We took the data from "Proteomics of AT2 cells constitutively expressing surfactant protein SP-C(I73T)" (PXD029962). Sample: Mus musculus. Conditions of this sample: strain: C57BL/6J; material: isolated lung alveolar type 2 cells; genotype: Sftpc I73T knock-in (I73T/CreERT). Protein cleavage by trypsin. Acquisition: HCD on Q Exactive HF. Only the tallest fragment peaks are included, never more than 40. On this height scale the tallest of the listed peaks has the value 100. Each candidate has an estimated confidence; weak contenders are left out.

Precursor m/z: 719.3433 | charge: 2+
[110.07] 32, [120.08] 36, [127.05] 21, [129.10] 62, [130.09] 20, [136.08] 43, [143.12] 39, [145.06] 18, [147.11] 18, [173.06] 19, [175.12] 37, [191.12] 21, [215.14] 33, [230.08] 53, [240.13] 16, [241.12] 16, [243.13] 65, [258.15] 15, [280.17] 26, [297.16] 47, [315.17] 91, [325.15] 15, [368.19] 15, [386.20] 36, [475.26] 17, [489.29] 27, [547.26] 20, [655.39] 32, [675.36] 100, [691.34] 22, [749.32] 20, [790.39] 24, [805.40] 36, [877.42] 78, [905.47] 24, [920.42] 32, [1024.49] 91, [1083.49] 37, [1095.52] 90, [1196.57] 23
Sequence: GN(+0.98)GIAFSDGERWK
Est. probability: 0.95
Modifications: deamidation on N2
Chemical formula: C63H92N18O21
Theoretical neutral mass: 1436.6684 Da
Mass error: +2.5 ppm
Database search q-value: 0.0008
From protein: Cytochrome P450 2F2 (Cyp2f2, P33267)
Species: Mus musculus
Fragment annotation: y1 (147.11), y3 (489.29), y5 (675.36), y6 (790.39), y7 (877.42), y8 (1024.49), y9 (1095.52), b2 (173.06), b3 (230.08), y1-H2O (129.10), y1-NH3 (130.09), b4-H2O (325.15), a2 (145.06), F immonium (120.08)